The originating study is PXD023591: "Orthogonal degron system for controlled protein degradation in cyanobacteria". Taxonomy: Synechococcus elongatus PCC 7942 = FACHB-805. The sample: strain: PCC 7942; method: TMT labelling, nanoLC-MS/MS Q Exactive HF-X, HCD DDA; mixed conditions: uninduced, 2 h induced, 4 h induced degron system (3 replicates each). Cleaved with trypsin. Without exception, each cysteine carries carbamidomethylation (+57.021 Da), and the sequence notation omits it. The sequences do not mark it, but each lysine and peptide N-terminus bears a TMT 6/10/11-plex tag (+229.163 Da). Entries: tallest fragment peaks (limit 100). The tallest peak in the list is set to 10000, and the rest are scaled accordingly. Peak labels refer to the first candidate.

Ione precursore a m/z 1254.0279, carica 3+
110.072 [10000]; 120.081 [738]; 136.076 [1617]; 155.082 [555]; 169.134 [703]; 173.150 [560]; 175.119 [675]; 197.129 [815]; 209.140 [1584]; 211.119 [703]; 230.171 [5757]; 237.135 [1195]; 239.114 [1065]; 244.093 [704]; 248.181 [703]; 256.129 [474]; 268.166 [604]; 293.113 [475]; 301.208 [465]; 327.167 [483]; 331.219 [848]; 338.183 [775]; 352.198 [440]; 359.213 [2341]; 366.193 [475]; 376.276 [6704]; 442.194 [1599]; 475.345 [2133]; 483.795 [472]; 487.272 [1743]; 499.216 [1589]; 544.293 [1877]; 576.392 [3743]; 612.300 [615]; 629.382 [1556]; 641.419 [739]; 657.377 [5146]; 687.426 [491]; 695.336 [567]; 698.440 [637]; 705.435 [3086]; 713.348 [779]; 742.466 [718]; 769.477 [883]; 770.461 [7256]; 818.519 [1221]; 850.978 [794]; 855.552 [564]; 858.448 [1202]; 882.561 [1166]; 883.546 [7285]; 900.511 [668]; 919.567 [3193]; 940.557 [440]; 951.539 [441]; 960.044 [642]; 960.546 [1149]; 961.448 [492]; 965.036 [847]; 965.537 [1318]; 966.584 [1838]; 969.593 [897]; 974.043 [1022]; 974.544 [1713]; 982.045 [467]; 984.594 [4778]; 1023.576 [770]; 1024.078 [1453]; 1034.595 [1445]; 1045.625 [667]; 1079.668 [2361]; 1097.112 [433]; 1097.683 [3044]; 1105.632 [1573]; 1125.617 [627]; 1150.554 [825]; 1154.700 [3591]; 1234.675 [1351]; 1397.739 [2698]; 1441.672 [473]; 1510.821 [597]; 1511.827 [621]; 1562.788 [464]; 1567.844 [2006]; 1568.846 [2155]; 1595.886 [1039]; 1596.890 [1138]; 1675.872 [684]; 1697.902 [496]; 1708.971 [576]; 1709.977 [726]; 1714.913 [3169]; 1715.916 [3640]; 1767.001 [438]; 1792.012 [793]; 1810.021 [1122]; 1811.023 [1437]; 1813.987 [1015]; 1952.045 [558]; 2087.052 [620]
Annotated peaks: 110.072: immonium H | 120.081: immonium F | 136.076: immonium Y | 155.082: internal GP | 209.140: internal HV-CO | 211.119: internal TH-CO | 230.171: whole tag | 237.135: internal HV | 239.114: internal TH | 244.093: internal QD | 256.129: internal GPT | 268.166: internal LGP | 293.113: internal YE | 327.167: internal PTQ | 331.219: a1 | 338.183: internal THV | 352.198: internal LTH | 359.213: b1 | 376.276: y1 | 442.194: internal PTQD | 475.345: y2 | 487.272: b2 | 544.293: b3 | 576.392: y3 | 629.382: a4 | 657.377: b4 | 687.426: y4-H2O | 705.435: y4 | 742.466: a5 | 770.461: b5 | 818.519: y5 | 855.552: a6 | 883.546: b6 | 919.567: y6 | 965.036: b16-H2O^2 | 965.537: b16-NH3^2 | 966.584: b7-H2O | 974.043: b16^2 | 974.544: b16^2 13C | 984.594: b7 | 1023.576: b17^2 | 1024.078: b17^2 13C | 1034.595: y7 | 1079.668: b8-H2O | 1097.112: b18^2 | 1097.683: b8 | 1105.632: y8 | 1125.617: b19^2 | 1154.700: b9 | 1234.675: y9 | 1397.739: y10 | 1510.821: y11 | 1511.827: y11 13C | 1567.844: y12 | 1568.846: y12 13C | 1595.886: b13 | 1596.890: b13 13C | 1708.971: b14 | 1709.977: b14 13C | 1714.913: y13 | 1715.916: y13 13C | 1792.012: b15-H2O | 1810.021: b15 | 1811.023: b15 13C | 1813.987: y14
Proposed sequence: EQGLLITLGPTQDLTHVFGIYEADTIETVK
Confidence: almost certain
Modified residues: only the fixed ones
Chemical formula: C165[13C]8H277N37[15N]2O53
Monoisotopic mass: 3759.0388 Da
Precursor mass error: +6.1 ppm
Intensity explained: 84%
Bonds covered: 26 of 29
Protein: YCII-related domain-containing protein (Synpcc7942_0544, Q31QU3)
Residues: 44-73
Species: Synechococcus elongatus
Precursor neutral mass: 3759.062 Da
Residues the ladder does not order: P10-D13